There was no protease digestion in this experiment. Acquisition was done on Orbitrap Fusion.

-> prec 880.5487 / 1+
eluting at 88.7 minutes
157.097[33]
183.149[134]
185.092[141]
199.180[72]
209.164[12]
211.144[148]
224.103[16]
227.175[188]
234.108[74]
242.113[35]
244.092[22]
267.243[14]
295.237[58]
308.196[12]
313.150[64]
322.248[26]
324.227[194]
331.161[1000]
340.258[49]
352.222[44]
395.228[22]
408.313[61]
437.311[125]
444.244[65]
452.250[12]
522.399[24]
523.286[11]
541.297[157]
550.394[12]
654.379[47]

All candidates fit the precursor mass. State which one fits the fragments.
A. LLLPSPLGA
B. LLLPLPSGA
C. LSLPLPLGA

Option B.

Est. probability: 0.99
Assignments:
m/z 157.097: int. PS-CO
m/z 183.149: int. LP-CO
m/z 185.092: int. PS
m/z 199.180: a2
m/z 211.144: int. LP
m/z 224.103: int. PSG-H2O
m/z 227.175: b2
m/z 234.108: y3
m/z 242.113: int. PSG
m/z 308.196: int. PLP
m/z 313.150: y4-H2O
m/z 324.227: int. LLP
m/z 331.161: y4
m/z 340.258: b3
m/z 395.228: int. PLPS
m/z 437.311: b4
m/z 444.244: y5
m/z 452.250: int. PLPSG
m/z 522.399: a5
m/z 523.286: y6-H2O
m/z 541.297: y6
m/z 550.394: b5
m/z 654.379: y7